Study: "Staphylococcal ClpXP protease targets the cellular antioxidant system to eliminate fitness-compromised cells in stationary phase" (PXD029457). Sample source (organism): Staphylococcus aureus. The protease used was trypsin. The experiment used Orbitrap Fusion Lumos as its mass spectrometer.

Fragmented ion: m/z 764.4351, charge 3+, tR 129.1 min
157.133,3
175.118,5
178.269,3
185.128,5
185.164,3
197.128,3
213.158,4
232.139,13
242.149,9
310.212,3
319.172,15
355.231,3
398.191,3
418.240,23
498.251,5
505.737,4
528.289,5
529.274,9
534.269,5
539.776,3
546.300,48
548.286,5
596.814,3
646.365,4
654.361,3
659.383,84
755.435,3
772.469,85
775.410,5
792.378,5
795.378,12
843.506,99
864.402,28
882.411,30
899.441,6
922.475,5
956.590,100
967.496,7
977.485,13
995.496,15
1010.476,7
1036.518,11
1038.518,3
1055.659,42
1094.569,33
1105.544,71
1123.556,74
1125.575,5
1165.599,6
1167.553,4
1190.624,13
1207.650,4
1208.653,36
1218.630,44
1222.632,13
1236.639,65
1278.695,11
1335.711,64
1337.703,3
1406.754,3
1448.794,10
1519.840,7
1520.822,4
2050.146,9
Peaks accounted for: 956.59 is y9; 843.51 is y8; 772.47 is y7; 659.38 is y6; 1123.56 is b11; 1105.54 is b11-H2O; 1236.64 is b12; 1335.71 is b13; 546.30 is y5; 1218.63 is b12-H2O; 1055.66 is y10; 418.24 is y4; 319.17 is y3; 232.14 is y2; 1036.52 is b10; 1448.79 is b14; 2050.15 is y19; 242.15 is b3; 529.27 is y5-NH3; 1519.84 is b15; 534.27 is int. PLGHE; 922.48 is b9; 185.13 is int. LA; 528.29 is y5-H2O; 175.12 is y1; 775.41 is b8; 213.16 is int. LV; 646.37 is b7; 157.13 is int. LA-CO; 185.16 is int. LV-CO; 755.44 is y7-NH3
Likeliest peptide: AGIPLGHEFNSLVLAILQVSGR
Confidence: 0.99
Formula: C104H171N29O29
Calculated mass: 2290.2798 Da
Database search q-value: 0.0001
From protein: Alkyl hydroperoxide reductase subunit F (ahpF, P66012)
Location: 77-98
Taxon: Staphylococcus aureus
Precursor neutral mass: 2290.283 Da
Termini: one end was not made by the enzyme
Stretches of unproven order: A1-I3, P4-H7